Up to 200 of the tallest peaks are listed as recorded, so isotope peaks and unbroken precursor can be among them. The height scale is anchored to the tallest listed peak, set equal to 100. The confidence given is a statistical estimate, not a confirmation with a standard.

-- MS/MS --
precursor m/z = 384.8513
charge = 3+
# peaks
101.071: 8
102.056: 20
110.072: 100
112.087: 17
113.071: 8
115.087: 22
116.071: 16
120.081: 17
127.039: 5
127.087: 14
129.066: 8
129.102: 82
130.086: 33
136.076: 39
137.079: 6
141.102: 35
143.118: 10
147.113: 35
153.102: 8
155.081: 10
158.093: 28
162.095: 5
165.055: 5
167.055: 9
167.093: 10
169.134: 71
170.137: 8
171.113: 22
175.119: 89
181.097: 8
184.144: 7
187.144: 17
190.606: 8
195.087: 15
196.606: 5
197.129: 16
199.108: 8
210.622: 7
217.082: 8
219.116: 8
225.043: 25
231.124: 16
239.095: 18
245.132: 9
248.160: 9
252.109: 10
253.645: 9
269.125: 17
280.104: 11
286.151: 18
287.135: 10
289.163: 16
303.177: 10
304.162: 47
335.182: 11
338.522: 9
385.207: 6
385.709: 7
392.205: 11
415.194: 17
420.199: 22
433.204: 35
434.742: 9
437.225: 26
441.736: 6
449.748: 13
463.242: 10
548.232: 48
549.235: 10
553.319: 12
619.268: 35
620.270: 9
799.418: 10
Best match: KH[+57.0215]GGPADEER
Reliability: 40%
Runners-up: [+57.0215]-KHGGPADEER (30%)
Same sequence; the site is what is uncertain.
Precursor neutral mass: 1151.532 Da
Labelled peaks (top candidate):
imm E 102.056
imm H 110.072
imm R-NH3 112.087
y_1-NH3 158.093
b_2++ 162.095
y_1 175.119
b_3++ 190.606
b_4++ 219.116
y_2-H2O 286.151
y_2-NH3 287.135
y_2 304.162
y_3-H2O 415.194
b_4-NH3 420.199
y_3 433.204
b_4 437.225
y_4 548.232
y_4 M+1 549.235
y_5 619.268
y_5 M+1 620.270

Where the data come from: The sample was prepared from Rattus norvegicus. Recorded for this sample: method: nanoLC-MS/MS, data-dependent acquisition, label-free. The proteins had been digested by trypsin.